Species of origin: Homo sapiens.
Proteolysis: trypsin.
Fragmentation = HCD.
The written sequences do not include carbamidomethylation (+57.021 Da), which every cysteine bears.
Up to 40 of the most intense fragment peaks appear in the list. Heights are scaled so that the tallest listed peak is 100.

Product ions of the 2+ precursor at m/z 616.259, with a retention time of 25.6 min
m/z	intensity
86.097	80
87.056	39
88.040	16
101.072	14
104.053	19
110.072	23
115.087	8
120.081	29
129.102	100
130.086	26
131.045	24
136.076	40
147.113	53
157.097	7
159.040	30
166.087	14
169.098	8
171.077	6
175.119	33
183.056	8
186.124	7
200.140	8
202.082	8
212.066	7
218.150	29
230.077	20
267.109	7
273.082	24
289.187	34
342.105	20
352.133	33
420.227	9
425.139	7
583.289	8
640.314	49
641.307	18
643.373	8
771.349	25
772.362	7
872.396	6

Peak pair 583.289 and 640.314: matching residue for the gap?
The distance between the peaks is 57.025, which fits the residue mass of glycine (G), 57.021.

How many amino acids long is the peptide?
11 residues long.

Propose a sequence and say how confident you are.
(+43.01)-DNSTMGYMAAK (near certain, 99%)

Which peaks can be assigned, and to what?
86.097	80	?
87.056	39	N immonium
88.040	16	D immonium
101.072	14	?
104.053	19	M immonium
110.072	23	?
115.087	8	?
120.081	29	?
129.102	100	y1-H2O
130.086	26	y1-NH3
131.045	24	a1
136.076	40	Y immonium
147.113	53	y1
157.097	7	?
159.040	30	b1
166.087	14	?
169.098	8	?
171.077	6	?
175.119	33	?
183.056	8	?
186.124	7	?
200.140	8	y2-H2O
202.082	8	internal NS
212.066	7	?
218.150	29	y2
230.077	20	?
267.109	7	?
273.082	24	b2
289.187	34	y3
342.105	20	b3-H2O
352.133	33	internal MGY
420.227	9	y4
425.139	7	?
583.289	8	y5
640.314	49	y6
641.307	18	?
643.373	8	?
771.349	25	y7
772.362	7	?
872.396	6	y8

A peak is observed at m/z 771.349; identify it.
The peak at m/z 771.349 comes from y7, that is, the last 7 residues (MGYMAAK), charge 1+.

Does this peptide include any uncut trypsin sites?
Zero missed sites.